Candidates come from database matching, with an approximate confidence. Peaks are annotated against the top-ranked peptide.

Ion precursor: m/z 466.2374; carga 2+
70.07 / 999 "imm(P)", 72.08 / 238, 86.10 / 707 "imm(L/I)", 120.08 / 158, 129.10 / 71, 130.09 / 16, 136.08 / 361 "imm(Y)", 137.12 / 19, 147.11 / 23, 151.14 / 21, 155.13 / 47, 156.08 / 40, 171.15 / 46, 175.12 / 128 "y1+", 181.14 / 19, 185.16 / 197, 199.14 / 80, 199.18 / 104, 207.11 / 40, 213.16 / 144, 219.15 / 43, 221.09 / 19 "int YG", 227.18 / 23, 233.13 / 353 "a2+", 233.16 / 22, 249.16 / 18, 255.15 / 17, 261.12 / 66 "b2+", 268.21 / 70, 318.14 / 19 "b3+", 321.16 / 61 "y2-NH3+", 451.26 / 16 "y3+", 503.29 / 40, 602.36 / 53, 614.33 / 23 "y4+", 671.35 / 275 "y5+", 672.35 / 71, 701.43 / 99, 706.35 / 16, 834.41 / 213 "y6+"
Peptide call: PYGYLYR (0.98)
Molecular formula: C46H62N10O11
Explained intensity: 65%
Bond coverage: 5 of 6
Source protein: Glycoprotein-N-acetylgalactosamine 3-beta-galactosyltransferase 1 (C1GALT1, Q9NS00)
Order not shown by the fragments: L5-Y6

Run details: The sample was sourced from Homo sapiens. Conditions of this sample: material: cultured cells; fraction: HILIC fraction 5. Digestion of the proteins employed trypsin. Spectra were acquired by HCD fragmentation.